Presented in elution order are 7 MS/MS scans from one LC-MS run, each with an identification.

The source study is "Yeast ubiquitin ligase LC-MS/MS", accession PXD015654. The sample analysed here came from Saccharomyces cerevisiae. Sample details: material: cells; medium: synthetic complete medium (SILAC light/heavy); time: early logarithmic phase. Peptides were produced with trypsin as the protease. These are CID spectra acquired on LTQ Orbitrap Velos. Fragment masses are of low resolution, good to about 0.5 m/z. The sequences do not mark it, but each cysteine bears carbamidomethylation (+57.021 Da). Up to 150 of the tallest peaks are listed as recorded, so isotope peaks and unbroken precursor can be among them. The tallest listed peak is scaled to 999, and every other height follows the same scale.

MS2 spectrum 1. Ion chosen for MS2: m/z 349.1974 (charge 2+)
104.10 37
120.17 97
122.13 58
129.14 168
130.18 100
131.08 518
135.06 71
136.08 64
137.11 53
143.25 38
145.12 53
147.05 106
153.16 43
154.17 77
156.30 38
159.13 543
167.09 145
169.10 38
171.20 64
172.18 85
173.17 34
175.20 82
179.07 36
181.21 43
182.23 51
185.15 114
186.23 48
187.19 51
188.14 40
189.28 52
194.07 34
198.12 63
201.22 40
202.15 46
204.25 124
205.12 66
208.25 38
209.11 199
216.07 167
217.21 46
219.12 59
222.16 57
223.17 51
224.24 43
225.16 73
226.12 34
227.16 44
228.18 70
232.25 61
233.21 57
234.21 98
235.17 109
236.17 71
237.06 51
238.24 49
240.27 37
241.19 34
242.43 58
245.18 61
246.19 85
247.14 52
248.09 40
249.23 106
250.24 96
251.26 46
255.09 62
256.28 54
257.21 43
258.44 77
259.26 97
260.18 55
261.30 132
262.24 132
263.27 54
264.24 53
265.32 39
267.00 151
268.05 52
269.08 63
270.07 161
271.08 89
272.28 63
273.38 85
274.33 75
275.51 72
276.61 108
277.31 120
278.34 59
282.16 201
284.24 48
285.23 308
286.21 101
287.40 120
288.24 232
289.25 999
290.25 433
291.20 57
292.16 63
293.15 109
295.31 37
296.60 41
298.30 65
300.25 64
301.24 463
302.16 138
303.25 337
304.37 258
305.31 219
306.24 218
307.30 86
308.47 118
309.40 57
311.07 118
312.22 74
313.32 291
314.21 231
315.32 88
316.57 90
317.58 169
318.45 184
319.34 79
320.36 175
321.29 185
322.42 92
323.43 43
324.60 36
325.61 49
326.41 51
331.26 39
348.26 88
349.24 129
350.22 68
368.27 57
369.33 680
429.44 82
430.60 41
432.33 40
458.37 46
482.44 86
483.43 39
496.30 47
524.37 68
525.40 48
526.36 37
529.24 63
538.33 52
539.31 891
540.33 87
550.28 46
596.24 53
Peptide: SAGLSPR[+10.0083]
Certainty: 99%
Mass error: +1.2 ppm | Explained intensity: 20% | Bond coverage: 5 of 6 | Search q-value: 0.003 | Taxon: Saccharomyces cerevisiae
Peaks accounted for: 131.08 [a2+] | 159.13 [b2+] | 167.09 [y1-H2O+] | 185.15 [y1+] | 198.12 [b3-H2O+] | 216.07 [b3+] | 282.16 [y2+] | 369.33 [y3+] | 539.31 [y5+] | 540.33 [y5+ iso1]

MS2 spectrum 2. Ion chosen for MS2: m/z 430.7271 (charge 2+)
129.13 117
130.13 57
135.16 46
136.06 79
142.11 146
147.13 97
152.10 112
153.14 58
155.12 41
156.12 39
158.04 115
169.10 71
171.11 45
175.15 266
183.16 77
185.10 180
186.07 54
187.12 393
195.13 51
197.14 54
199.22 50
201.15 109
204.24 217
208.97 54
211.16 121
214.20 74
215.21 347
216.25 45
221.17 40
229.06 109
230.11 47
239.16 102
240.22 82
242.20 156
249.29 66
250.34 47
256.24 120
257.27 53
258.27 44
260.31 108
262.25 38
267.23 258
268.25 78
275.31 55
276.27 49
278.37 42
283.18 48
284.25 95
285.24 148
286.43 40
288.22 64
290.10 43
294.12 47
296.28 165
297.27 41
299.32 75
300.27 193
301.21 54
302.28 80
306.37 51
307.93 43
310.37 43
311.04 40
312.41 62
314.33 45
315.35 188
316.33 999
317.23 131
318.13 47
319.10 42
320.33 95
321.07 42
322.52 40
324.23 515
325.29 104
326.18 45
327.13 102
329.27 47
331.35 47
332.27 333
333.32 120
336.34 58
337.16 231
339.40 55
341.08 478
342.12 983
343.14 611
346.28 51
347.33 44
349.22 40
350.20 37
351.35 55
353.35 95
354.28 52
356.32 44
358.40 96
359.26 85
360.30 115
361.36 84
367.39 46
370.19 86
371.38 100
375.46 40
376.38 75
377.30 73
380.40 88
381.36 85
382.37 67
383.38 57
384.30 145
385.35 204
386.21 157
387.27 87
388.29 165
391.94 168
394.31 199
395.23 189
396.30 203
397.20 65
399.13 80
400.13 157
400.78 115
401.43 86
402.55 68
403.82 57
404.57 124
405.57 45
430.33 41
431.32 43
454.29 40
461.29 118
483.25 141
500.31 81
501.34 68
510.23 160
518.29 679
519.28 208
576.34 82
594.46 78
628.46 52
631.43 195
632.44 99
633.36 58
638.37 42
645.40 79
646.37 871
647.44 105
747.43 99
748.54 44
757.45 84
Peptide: LTYTDNK[+6.0201]
Certainty: 90%
Mass error: +1.6 ppm | Explained intensity: 15% | Bond coverage: 4 of 6 | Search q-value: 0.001 | Taxon: Saccharomyces cerevisiae
Peaks accounted for: 187.12 [a2+] | 197.14 [b2-H2O+] | 215.21 [b2+] | 267.23 [y2+] | 360.30 [b3-H2O+] | 461.29 [b4-H2O+] | 483.25 [y4+] | 576.34 [b5-H2O+] | 594.46 [b5+] | 646.37 [y5+] | 647.44 [y5+ iso1] | 747.43 [y6+] | 748.54 [y6+ iso1]

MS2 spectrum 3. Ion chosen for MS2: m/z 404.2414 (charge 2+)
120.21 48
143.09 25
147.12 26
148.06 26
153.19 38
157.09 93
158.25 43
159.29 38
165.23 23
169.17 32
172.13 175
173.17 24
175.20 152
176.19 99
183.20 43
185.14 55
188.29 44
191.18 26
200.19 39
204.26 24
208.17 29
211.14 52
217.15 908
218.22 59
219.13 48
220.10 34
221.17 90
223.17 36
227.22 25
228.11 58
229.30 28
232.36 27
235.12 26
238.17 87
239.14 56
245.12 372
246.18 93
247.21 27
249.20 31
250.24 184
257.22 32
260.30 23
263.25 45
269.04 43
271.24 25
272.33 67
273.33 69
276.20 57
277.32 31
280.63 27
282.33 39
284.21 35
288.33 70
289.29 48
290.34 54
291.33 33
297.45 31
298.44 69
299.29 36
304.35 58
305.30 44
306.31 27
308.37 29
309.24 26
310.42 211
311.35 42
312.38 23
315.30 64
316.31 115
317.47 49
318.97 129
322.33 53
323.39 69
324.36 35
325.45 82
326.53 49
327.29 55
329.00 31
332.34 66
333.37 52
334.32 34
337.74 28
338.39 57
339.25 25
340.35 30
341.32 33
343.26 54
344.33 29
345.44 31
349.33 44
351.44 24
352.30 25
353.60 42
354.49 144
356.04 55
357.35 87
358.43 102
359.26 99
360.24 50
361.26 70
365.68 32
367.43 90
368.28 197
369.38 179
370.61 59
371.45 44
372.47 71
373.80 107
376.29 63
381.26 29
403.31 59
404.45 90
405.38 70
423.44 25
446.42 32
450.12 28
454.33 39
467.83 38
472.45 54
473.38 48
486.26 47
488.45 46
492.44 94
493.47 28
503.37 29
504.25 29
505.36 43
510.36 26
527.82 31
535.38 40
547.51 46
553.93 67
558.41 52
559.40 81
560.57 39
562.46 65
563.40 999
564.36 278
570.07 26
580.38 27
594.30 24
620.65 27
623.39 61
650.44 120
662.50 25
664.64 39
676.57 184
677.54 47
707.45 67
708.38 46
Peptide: MLALEPK[+6.0201]
Certainty: 90%
Mass error: +1.9 ppm | Explained intensity: 31% | Bond coverage: 5 of 6 | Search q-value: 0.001 | Taxon: Saccharomyces cerevisiae
Peaks accounted for: 153.19 [y1+] | 217.15 [a2+] | 245.12 [b2+] | 250.24 [y2+] | 316.31 [b3+] | 492.44 [y4+] | 493.47 [y4+ iso1] | 558.41 [b5+] | 563.40 [y5+] | 564.36 [y5+ iso1] | 676.57 [y6+] | 677.54 [y6+ iso1]

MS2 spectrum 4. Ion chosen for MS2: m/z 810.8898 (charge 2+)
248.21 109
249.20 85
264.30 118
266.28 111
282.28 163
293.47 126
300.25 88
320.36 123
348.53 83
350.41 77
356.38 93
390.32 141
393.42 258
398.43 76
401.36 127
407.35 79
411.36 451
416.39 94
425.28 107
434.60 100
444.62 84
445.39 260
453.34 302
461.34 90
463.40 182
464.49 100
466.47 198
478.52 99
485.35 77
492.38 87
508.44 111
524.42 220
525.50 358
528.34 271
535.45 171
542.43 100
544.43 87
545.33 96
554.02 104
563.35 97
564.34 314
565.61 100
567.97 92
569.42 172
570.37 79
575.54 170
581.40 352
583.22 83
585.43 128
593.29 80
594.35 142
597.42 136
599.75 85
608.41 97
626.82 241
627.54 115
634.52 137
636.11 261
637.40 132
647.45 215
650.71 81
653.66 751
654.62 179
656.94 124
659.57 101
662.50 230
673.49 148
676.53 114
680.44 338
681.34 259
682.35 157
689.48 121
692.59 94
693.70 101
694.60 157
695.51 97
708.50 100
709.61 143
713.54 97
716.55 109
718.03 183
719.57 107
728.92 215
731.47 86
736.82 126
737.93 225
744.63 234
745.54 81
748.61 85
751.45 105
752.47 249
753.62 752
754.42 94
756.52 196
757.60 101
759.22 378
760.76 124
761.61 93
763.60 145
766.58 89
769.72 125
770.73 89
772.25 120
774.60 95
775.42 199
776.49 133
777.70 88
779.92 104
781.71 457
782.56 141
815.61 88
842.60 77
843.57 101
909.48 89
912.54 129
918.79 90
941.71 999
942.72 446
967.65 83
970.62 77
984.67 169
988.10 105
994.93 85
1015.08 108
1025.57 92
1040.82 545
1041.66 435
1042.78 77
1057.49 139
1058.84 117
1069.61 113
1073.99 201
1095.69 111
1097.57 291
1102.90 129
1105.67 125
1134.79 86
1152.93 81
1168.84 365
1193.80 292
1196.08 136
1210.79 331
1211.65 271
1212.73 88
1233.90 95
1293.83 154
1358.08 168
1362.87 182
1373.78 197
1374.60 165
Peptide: N[+0.9840]AEHQVCSGILYTK
Certainty: 98%
Mass error: +2.3 ppm | Explained intensity: 36% | Bond coverage: 11 of 13 | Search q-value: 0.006 | Taxon: Saccharomyces cerevisiae
Peaks accounted for: 248.21 [y2+] | 411.36 [y3+] | 453.34 [b4+] | 524.42 [y4+] | 563.35 [b5-H2O+] | 564.34 [b5-NH3+] | 581.40 [b5+] | 637.40 [y5+] | 653.66 [y11++] | 662.50 [b6-H2O+] | 680.44 [b6+] | 694.60 [y6+] | 753.62 [y13++] | 781.71 [y7+] | 782.56 [y7+ iso1] | 941.71 [y8+] | 942.72 [y8+ iso1] | 984.67 [b9+] | 1040.82 [y9+] | 1041.66 [y9+ iso1] | 1097.57 [b10+] | 1168.84 [y10+] | 1210.79 [b11+] | 1211.65 [b11+ iso1] | 1373.78 [b12+] | 1374.60 [b12+ iso1]

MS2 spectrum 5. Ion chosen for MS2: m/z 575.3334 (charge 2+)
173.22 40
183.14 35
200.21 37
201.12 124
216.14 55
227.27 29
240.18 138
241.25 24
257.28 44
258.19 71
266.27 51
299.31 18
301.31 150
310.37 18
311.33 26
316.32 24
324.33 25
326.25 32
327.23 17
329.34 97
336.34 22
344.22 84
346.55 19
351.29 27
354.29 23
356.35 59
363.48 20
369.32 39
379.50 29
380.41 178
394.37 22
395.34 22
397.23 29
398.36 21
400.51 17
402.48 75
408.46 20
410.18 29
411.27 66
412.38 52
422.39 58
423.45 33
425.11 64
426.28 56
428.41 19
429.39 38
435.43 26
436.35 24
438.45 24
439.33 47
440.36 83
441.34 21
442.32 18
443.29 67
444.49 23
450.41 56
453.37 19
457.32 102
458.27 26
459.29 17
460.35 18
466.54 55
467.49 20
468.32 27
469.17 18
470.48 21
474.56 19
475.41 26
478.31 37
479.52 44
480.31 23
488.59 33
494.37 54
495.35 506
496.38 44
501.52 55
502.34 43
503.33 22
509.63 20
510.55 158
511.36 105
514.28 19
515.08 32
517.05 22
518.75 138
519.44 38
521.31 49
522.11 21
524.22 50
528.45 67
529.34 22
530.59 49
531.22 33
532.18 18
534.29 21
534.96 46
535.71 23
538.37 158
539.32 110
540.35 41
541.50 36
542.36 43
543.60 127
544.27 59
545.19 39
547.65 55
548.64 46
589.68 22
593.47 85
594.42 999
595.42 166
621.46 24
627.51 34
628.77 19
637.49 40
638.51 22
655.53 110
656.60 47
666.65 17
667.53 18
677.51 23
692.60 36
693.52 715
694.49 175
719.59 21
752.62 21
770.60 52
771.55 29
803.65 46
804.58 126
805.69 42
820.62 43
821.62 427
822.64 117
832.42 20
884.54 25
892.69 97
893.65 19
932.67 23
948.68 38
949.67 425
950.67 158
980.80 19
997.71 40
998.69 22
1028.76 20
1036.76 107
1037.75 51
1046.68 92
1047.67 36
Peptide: LSGAQVVDNLK[+6.0201]
Certainty: 99%
Mass error: +2.2 ppm | Explained intensity: 58% | Bond coverage: 10 of 10 | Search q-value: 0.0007 | Taxon: Saccharomyces cerevisiae
Peaks accounted for: 173.22 [a2+] | 201.12 [b2+] | 240.18 [b3-H2O+] | 258.19 [b3+] | 266.27 [y2+] | 301.31 [a4+] | 311.33 [b4-H2O+] | 329.34 [b4+] | 380.41 [y3+] | 439.33 [b5-H2O+] | 440.36 [b5-NH3+] | 441.34 [b5-NH3+ iso1] | 457.32 [b5+] | 458.27 [b5+ iso1] | 495.35 [y4+] | 496.38 [y4+ iso1] | 538.37 [b6-H2O+] | 594.42 [y5+] | 595.42 [y5+ iso1] | 637.49 [b7-H2O+] | 655.53 [b7+] | 656.60 [b7+ iso1] | 693.52 [y6+] | 694.49 [y6+ iso1] | 770.60 [b8+] | 771.55 [b8+ iso1] | 804.58 [y7-NH3+] | 805.69 [y7-NH3+ iso1] | 821.62 [y7+] | 822.64 [y7+ iso1] | 884.54 [b9+] | 892.69 [y8+] | 893.65 [y8+ iso1] | 932.67 [y9-NH3+] | 949.67 [y9+] | 950.67 [y9+ iso1] | 997.71 [b10+] | 998.69 [b10+ iso1] | 1036.76 [y10+] | 1037.75 [y10+ iso1]

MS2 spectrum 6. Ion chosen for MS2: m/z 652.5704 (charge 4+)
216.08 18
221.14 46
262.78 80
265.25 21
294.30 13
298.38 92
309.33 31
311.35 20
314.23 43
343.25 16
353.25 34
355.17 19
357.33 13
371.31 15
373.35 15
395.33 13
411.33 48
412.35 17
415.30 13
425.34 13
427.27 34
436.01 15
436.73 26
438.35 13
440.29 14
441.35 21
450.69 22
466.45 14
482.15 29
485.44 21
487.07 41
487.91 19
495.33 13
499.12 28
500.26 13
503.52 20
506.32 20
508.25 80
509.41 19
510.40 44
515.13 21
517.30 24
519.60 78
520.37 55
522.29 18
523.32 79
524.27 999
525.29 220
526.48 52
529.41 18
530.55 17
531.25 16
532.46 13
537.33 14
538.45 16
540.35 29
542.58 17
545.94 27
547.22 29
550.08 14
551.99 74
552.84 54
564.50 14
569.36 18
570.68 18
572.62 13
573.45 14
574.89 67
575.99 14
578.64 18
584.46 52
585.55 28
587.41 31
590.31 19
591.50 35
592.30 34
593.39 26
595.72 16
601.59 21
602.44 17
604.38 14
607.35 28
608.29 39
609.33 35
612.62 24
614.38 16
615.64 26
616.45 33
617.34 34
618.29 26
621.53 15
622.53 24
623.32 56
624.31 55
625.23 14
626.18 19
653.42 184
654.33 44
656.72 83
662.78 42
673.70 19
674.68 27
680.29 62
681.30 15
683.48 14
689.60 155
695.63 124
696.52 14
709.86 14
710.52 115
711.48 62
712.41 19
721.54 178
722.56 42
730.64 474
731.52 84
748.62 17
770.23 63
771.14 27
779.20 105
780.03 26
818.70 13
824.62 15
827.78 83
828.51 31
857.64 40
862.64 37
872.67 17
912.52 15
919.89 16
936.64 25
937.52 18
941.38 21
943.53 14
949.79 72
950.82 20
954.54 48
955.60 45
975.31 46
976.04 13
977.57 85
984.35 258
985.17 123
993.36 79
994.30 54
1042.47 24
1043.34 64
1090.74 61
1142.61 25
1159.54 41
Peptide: EGPHQPIGNDHYNPPPFSVPEIR[+10.0083]
Certainty: 99%
Mass error: -0.6 ppm | Explained intensity: 36% | Bond coverage: 8 of 22 | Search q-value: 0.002 | Taxon: Saccharomyces cerevisiae
Peaks accounted for: 298.38 [y2+] | 427.27 [y3+] | 524.27 [y4+] | 525.29 [y4+ iso1] | 656.72 [b18-H2O+++ or b18-NH3+++] | 695.63 [b19+++] | 710.52 [y6+] | 711.48 [y6+ iso1] | 721.54 [b13-H2O++] | 730.64 [b13++] | 779.20 [b14++] | 827.78 [b15++] | 857.64 [y7+] | 954.54 [y8+]

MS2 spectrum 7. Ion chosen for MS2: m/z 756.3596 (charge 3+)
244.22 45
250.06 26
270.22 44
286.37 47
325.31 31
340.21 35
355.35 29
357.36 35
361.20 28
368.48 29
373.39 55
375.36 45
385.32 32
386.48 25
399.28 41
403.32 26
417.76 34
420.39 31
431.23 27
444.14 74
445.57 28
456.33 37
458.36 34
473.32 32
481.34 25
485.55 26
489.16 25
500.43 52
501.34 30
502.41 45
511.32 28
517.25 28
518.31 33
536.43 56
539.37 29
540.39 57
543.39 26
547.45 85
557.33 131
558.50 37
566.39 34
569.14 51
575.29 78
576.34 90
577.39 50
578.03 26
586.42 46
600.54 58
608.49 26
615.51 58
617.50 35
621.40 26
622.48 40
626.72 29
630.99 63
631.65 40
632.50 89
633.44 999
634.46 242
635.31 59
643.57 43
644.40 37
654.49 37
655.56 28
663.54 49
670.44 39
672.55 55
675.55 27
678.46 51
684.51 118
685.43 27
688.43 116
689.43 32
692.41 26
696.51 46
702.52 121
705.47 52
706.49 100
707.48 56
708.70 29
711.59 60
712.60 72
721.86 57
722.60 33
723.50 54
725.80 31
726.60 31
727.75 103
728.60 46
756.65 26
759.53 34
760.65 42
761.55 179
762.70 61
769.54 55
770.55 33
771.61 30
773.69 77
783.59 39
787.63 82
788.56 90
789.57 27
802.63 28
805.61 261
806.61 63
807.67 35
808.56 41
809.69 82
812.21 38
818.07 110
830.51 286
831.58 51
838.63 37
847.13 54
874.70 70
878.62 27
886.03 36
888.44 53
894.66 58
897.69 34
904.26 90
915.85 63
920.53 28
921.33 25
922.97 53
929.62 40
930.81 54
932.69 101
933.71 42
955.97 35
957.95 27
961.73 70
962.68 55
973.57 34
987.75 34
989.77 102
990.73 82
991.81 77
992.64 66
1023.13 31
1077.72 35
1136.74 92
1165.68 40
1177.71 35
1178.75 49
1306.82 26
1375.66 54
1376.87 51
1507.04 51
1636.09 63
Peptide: TSSWLMVDAWESLQPSYTR[+10.0083]
Certainty: 99%
Mass error: -1.5 ppm | Explained intensity: 33% | Bond coverage: 10 of 18 | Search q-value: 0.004 | Taxon: Saccharomyces cerevisiae
Peaks accounted for: 286.37 [y2+] | 536.43 [y4+] | 547.45 [a5+] | 557.33 [b5-H2O+] | 558.50 [b5-H2O+ iso1] | 633.44 [y5+] | 634.46 [y5+ iso1] | 688.43 [b6-H2O+ or b12-H2O++] | 706.49 [b6+] | 707.48 [b6+ iso1] | 761.55 [y6+] | 762.70 [y6+ iso1] | 787.63 [b7-H2O+] | 788.56 [b7-NH3+] | 789.57 [b7-NH3+ iso1] | 805.61 [b7+] | 806.61 [b7+ iso1] | 818.07 [b14++] | 874.70 [y7+] | 920.53 [b8+] | 961.73 [y8+] | 962.68 [y8+ iso1] | 1177.71 [b10+] | 1306.82 [b11+]